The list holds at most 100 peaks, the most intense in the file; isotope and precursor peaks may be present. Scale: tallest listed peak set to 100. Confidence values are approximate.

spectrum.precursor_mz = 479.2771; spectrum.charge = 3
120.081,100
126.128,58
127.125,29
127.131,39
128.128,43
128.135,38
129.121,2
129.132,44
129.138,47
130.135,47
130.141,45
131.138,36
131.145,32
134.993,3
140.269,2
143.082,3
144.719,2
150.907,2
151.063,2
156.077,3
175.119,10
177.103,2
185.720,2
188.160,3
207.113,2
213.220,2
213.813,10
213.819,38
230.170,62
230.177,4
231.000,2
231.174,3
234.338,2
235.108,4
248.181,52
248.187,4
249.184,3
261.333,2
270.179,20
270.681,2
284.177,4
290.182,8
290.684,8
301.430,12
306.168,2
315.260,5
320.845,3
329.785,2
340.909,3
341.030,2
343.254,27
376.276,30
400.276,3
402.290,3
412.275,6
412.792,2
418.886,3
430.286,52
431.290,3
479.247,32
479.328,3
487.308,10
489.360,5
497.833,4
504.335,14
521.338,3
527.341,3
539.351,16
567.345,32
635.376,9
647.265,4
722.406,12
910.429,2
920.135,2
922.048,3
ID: (+229.16)-LSHFSMQK(+229.16)
Reliability: firm
Other candidates: none in contention
Modifications: a TMT 6/10/11-plex tag on the N-terminus and a TMT 6/10/11-plex tag on K8
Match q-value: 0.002
Source protein: Leucine-rich repeat-containing protein 49 (Lrrc49, Q91YK0)
Species: Mus musculus
Observed mass: 1434.809 Da
Order not fixed by the main ion series: none
Interpreted peaks: 376.276 y1, 504.335 y2, 635.376 y3, 722.406 y4, 343.254 b1, 430.286 b2, 567.345 b3, 284.177 b3^2, 487.308 y2-NH3, 412.275 b2-H2O, 315.260 a1, 402.290 a2, 539.351 a3, 207.113 int FS-CO, 235.108 int FS, 120.081 imm. F, 230.170 cleaved tag, 126.128 reporter ion, 127.125 reporter ion, 127.131 reporter ion, 128.128 reporter ion, 128.135 reporter ion, 129.132 reporter ion, 129.138 reporter ion, 130.135 reporter ion, 130.141 reporter ion, 131.138 reporter ion, 131.145 reporter ion, 231.174 cleaved tag M+1, 431.290 b2 M+1

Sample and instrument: Source organism: Mus musculus. Sample conditions: run type: fraction series; material: hippocampus; time: 12 months of age; extract: RIPA-insoluble fraction (8 M urea, 2% SDS); tmt mix: wild type and N40K transgenic; fraction: 32. Digested with trypsin. Instrument and fragmentation method: Q Exactive HF, HCD.